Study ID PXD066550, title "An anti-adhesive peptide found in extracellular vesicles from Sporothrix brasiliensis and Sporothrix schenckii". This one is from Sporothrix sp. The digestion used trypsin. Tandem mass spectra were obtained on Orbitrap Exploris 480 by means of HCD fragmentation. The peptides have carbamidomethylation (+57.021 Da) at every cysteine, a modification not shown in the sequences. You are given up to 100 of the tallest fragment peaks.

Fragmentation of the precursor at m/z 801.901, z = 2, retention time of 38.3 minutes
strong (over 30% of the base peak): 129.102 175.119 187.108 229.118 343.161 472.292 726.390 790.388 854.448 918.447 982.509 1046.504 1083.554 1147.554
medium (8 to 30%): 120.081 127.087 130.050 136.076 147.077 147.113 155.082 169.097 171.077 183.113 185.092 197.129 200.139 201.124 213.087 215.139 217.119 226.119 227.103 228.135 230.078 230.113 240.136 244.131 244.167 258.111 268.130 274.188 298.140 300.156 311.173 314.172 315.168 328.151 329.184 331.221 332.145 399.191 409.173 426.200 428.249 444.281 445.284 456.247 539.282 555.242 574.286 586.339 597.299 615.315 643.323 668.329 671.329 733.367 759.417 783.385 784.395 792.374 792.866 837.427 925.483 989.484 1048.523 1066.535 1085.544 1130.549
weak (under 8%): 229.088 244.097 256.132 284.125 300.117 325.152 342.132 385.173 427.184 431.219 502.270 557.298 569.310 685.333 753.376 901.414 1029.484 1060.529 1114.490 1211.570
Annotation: no ion series assigned
Peptide: unassigned
Neutral mass: 1601.787 Da